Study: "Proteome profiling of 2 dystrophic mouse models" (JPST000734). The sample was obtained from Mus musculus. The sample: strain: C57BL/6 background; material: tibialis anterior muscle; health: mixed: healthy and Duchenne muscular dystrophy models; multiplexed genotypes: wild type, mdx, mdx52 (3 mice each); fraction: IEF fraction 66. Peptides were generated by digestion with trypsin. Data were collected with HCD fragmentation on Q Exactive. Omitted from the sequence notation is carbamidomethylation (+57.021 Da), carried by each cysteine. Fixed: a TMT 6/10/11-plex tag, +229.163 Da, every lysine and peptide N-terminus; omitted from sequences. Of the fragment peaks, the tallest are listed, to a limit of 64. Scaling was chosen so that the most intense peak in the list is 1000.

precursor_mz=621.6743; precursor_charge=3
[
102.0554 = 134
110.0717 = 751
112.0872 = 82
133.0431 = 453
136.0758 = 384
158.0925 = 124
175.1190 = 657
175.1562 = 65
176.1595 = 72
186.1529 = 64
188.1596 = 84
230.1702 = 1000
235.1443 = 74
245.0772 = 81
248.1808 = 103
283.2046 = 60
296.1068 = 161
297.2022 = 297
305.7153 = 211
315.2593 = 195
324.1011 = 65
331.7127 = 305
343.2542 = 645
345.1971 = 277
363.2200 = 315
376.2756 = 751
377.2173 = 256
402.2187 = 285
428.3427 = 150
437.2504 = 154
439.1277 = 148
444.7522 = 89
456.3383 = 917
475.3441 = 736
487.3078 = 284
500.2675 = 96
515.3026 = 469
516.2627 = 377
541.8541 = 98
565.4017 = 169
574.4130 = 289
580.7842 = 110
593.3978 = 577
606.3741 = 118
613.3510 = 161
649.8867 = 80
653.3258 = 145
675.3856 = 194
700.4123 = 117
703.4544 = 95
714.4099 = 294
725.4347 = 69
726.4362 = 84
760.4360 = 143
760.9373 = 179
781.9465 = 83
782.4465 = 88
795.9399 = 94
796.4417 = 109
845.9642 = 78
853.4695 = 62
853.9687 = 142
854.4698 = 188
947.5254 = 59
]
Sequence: LIHCYDEEVVK
Estimated confidence: near certain, 99%
Alternatives: none
Modified residues: only the fixed ones | Bond coverage: 10 of 10 | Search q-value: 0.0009 | Species: Mus musculus | Neutral mass: 1862.001 Da
Ion assignments: 102.06 imm. E, 110.07 imm. H, 133.04 imm. C(cam), 136.08 imm. Y, 230.17 cleaved tag, 245.08 int DE, 296.11 int CY-CO, 297.20 b(3)^2, 315.26 a(1), 324.10 int CY, 343.25 b(1), 376.28 y(1), 377.22 b(4)^2, 428.34 a(2), 439.13 int CYD, 456.34 b(2), 475.34 y(2), 516.26 b(6)^2, 565.40 a(3), 574.41 y(3), 580.78 b(7)^2, 593.40 b(3), 703.45 y(4), 947.53 y(6)
Probable second peptide in the scan: DGLPLKESEYVR (3+, m/z 622.03): 175.12 y(1), 402.22 b(2), 437.25 y(3), 515.30 b(3), 653.33 y(5), 725.43 b(5)